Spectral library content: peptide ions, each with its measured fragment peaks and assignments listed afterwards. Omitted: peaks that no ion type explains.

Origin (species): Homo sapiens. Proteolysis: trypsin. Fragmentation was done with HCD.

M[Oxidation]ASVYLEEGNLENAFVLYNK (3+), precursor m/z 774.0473
<pre>
120.081: 399 = immonium F
129.103: 548 = y1-H2O
136.076: 339 = immonium Y
147.113: 337 = y1
155.082: 171 = b2-CH4SO
172.072: 143 = internal-GN
191.085: 370 = a2
215.140: 161 = internal-LE-CO
219.081: 726 = b2
243.136: 172 = internal-LE
244.131: 281 = y2-NH3
247.145: 155 = internal-FV
249.160: 186 = internal-YL-CO
261.157: 936 = y2
277.156: 157 = internal-YL
285.158: 165 = internal-GNL
288.103: 365 = b3-H2O
306.112: 141 = b3
333.157: 156 = internal-NAF
387.171: 403 = b4-H2O
424.221: 979 = y3
537.306: 1000 = y4
568.246: 183 = b5
617.334: 184 = b6-CH4SO
636.375: 443 = y5
663.323: 176 = b6-H2O
681.331: 172 = b6
783.443: 589 = y6
810.372: 154 = b7
854.485: 223 = y7
968.523: 535 = y8
1097.563: 350 = y9
1110.476: 148 = b10
</pre>
P(correct): 99%